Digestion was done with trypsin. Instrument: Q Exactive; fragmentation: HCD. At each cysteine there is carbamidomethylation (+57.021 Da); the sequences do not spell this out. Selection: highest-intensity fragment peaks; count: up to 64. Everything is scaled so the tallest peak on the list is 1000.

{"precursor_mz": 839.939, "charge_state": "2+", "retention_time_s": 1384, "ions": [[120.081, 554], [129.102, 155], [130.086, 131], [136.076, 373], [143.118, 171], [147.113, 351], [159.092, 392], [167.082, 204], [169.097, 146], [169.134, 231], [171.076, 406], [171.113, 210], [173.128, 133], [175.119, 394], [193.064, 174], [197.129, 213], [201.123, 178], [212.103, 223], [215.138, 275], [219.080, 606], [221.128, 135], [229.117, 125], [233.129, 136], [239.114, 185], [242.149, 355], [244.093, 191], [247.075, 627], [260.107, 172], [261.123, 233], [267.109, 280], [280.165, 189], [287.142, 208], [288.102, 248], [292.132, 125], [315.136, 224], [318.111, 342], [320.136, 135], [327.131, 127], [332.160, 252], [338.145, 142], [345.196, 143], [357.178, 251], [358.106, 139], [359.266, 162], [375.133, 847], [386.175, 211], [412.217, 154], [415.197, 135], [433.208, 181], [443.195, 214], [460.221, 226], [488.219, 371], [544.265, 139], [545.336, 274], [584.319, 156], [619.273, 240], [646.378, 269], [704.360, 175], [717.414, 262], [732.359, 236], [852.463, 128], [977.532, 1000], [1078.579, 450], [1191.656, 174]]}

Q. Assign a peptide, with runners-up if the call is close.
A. DMAGLLTPYATGELVK
Assignment confidence: 99%

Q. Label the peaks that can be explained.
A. 129.10 (y1-H2O); 130.09 (y1-NH3); 136.08 (immonium Y); 147.11 (y1); 219.08 (a2); 242.15 (int(AGL)); 247.08 (b2); 260.11 (int(MAG)); 318.11 (b3); 332.16 (int(PYA)); 359.27 (y3); 375.13 (b4); 433.21 (int(TPYA)); 460.22 (a5); 488.22 (b5); 545.34 (y5); 619.27 (int(PYATGE)); 646.38 (y6); 717.41 (y7); 977.53 (y9); 1078.58 (y10); 1191.66 (y11)